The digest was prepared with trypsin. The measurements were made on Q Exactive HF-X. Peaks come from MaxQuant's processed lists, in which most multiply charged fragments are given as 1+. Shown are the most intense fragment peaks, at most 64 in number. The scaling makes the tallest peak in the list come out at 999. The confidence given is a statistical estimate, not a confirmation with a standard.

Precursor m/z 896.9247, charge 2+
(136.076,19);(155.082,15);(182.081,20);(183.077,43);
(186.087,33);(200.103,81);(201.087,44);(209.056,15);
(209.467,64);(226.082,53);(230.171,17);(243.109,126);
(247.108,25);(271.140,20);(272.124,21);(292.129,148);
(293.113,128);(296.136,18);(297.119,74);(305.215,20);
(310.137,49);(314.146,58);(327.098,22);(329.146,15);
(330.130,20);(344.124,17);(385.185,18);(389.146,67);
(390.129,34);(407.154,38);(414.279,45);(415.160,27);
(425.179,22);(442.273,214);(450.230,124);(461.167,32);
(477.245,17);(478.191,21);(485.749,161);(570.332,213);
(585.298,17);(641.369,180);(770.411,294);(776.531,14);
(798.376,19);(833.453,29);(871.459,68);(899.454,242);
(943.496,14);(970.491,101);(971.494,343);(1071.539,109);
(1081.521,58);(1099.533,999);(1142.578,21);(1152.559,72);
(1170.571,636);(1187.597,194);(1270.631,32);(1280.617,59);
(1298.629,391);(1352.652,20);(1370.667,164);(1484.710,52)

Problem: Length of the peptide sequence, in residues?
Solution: Residues: 13.

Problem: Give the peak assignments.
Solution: 136.076 Imm-Y, 182.081 y1, 183.077 int(AE-H2O), 186.087 int(AN), 200.103 int(QA), 201.087 int(AE), 243.109 int(NQ), 271.140 int(AQA), 272.124 int(AEA), 292.129 y2-H2O, 293.113 y2-NH3, 305.215 tag ion, 310.137 y2, 314.146 int(QAN), 329.146 int(QAE), 330.130 int(AEE), 385.185 int(AQAN), 407.154 y3-NH3, 414.279 a1, 442.273 b1, 478.191 y4-NH3, 485.749 b6 2+, 570.332 b2, 641.369 b3, 770.411 b4, 871.459 a5, 899.454 b5, 970.491 b6, 1071.539 a7, 1081.521 b7-H2O, 1099.533 b7, 1142.578 a8, 1152.559 b8-H2O, 1170.571 b8, 1270.631 a9, 1280.617 b9-H2O, 1298.629 b9, 1352.652 b10-NH3

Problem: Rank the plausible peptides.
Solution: (+304.21)-HQAEEAEAQANQY [almost certain, 99%]